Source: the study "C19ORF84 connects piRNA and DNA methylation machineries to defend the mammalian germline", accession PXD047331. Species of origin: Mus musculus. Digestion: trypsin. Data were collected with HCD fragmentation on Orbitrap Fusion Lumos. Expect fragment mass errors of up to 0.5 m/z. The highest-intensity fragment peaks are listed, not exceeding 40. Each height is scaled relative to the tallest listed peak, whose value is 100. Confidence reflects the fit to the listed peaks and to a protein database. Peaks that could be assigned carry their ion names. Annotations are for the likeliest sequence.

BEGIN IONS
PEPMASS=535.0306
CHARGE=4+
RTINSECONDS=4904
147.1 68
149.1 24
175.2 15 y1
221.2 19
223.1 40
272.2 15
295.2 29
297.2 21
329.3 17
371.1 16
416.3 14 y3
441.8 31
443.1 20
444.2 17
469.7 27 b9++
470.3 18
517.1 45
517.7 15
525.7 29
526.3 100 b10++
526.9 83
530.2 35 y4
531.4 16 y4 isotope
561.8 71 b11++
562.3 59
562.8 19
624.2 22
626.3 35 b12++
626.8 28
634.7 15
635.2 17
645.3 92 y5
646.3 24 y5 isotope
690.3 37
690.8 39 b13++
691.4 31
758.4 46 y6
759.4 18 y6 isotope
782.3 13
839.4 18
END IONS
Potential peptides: {"KKHADSAAELAEQIDNLQR": 0.99}
Modifications: none; Formula: C89H149N29O32; Share of listed intensity explained: 41%; Bond coverage: 9 of 18; Protein's organism: Mus musculus; Order not fixed by the main ion series: K1-E9, L17-Q18